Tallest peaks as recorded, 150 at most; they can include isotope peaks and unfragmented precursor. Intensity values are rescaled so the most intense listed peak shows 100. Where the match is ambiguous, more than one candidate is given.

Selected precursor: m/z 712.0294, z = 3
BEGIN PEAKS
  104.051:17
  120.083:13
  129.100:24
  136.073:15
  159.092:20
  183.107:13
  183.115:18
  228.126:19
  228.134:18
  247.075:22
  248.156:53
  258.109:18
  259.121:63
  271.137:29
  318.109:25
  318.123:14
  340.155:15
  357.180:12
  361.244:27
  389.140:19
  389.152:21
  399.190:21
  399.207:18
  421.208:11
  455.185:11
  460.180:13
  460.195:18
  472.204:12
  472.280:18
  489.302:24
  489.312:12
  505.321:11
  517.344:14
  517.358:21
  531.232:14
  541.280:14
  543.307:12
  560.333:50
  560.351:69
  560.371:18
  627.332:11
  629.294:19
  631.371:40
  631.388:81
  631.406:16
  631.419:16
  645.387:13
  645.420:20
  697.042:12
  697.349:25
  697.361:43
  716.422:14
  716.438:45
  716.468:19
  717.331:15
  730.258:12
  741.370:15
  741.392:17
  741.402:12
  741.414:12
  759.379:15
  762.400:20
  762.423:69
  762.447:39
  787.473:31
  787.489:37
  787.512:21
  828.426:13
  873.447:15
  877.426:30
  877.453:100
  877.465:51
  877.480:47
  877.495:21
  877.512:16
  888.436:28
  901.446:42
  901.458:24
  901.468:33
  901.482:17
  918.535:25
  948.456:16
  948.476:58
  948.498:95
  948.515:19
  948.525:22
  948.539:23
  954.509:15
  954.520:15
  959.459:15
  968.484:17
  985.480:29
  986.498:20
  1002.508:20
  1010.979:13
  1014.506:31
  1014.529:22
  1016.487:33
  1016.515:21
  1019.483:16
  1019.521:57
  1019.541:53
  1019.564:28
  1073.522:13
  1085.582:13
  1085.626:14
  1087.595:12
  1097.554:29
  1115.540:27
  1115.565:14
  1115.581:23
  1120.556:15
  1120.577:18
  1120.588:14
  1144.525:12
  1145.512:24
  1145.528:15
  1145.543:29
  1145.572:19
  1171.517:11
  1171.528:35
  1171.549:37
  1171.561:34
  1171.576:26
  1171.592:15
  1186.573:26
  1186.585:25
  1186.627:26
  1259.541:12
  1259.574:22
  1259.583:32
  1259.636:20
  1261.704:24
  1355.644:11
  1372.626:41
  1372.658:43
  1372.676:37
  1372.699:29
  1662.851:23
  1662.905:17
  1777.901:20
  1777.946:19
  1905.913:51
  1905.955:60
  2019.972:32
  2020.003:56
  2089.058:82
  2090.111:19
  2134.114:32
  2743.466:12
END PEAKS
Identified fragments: 248.156 y2 +TK | 361.244 y3 +I | 489.302 y4 +Q | 560.333 y5 +A | 631.371 y6 +A | 762.423 y7 +M | 877.453 y8 +D | 948.476 y9 +A | 1019.521 y10 +A | 1120.577 y11 +T | 697.349 y13(2+) +SW | 1662.851 y15 +LR | 1777.901 y16 +D | 1010.979 y18(2+) +NE | 228.134 b2 +LN | 357.180 b3 +E | 472.204 b4 +D | 741.392 b6 +LR | 828.426 b7 +S | 1014.506 b8 +W | 1115.540 b9 +T | 1186.585 b10 +A | 629.294 b11(2+) +A | 1372.658 b12 +D | 129.100 y1-H2O | 472.280 y4-NH3 | 543.307 y5-NH3 | 1002.508 y10-NH3 | 340.155 b3-NH3 | 455.185 b4-NH3 | 1097.554 b9-H2O | 1355.644 b12-NH3 | 985.480 b18-H2O(2+) | 986.498 a8 | 258.109 internal-AAD | 271.137 internal-AAQ | 318.109 internal-ADM | 389.152 internal-AADM | 104.051 imm. M | 159.092 imm. W
Assignment: LNEDLRSWTAADMAAQITK, near certain, 99%
Calculated mass: 2133.0525 Da
Mass error: +6.5 ppm
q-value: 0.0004
Observed mass: 2133.066 Da
Order not shown by the fragments: L5-R6, T18-K19

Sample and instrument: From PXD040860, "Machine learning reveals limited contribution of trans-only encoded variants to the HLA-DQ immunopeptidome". The specimen is from Homo sapiens. Sample details: run type: fraction series; strain: IHW09060; material: HLA-homozygous B lymphoblastoid cells; medium: RPMI with 15% fetal bovine serum and sodium pyruvate; extract: HLA-DQ-bound peptides (SPVL3 antibody affinity eluate); fraction: RP-HPLC fraction 23. Protease treatment was omitted before the peptides were measured. Which instrument? TripleTOF 5600.